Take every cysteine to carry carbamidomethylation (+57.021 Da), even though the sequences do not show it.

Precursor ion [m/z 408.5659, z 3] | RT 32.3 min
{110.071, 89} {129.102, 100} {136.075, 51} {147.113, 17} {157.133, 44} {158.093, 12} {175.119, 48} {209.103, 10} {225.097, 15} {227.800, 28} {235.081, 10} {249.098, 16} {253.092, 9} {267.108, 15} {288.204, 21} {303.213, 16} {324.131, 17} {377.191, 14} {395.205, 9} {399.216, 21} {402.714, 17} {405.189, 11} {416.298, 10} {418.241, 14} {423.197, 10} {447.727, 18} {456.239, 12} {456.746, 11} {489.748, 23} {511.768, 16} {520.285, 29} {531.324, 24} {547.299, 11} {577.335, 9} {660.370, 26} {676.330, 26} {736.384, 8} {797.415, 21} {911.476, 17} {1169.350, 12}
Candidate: ALKNHEDKIR
Match confidence: high
Close rivals: none close
Molecular formula: C52H90N18O16
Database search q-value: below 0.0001
Protein match: EH domain-containing protein 1 (Ehd1, Q9WVK4)
Position in protein: 206-215
Species: Mus musculus
Residues whose order the peaks leave open: A1-L2
Annotation: 175.119 is y1, 288.204 is y2, 416.298 is y3, 531.324 is y4, 660.370 is y5, 797.415 is y6, 399.216 is y6^2, 911.476 is y7, 456.239 is y7^2, 520.285 is y8^2, 158.093 is y1-NH3, 447.727 is y7-NH3^2, 511.768 is y8-NH3^2, 547.299 is b5-NH3, 157.133 is a2, 110.071 is H immonium
Probable second peptide in the scan: EHGVYASSKEEKDR (4+, m/z 409.45): 267.108 is b2, 324.131 is b3, 418.241 is y3, 423.197 is b4, 676.330 is y5

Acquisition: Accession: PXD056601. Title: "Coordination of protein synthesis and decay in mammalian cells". The biological material was derived from Mus musculus. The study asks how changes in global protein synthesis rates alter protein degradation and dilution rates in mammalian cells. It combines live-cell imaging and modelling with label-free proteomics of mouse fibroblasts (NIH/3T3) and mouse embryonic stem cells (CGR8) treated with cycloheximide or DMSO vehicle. Enzymatic digestion was performed using trypsin. Which instrument and fragmentation? Orbitrap Exploris 480 and HCD.